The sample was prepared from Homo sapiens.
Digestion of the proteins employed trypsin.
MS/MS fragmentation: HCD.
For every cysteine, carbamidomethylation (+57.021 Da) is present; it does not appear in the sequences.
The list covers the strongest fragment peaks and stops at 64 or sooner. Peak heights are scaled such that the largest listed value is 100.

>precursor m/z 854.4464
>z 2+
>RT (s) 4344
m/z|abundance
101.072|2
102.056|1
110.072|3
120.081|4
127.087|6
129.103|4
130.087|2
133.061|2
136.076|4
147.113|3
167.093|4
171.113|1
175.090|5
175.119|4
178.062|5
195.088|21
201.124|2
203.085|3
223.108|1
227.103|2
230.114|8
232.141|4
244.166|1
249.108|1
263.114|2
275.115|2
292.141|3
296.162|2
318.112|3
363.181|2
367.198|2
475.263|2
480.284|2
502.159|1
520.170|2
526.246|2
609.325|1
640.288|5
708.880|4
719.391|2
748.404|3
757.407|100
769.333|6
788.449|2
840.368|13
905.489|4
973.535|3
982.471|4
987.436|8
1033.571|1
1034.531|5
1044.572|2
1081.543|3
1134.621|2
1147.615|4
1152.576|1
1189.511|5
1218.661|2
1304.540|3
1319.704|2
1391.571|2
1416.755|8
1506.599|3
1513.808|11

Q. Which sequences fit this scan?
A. GHPPTALESVMLGVGSR
Chance of being right: 99%
Alternatives: none

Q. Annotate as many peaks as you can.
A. imm E (102.06), imm H (110.07), a2 (167.09), internal LG (171.11), y1 (175.12), b2 (195.09), b3 (292.14), internal PPT (296.16), internal PPTA (367.20), y5 (475.26), internal PPTAL (480.28), internal PPTALE (609.33), y14++ (708.88), y7 (719.39), y15-H2O++ (748.40), y15++ (757.41), y9 (905.49), y10 (1034.53), y11 (1147.62), y12 (1218.66), y13 (1319.70), y14 (1416.76), y15 (1513.81)

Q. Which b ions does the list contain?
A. b2 and b3.

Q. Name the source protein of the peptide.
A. Mitochondrial glycine transporter (SLC25A38, Q96DW6), residues 118 to 134.

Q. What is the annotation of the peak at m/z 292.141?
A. m/z: 292.141 | Ion: b3 | Description: the first 3 residues (GHP), charge 1+

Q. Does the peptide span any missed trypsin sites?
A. The peptide contains none.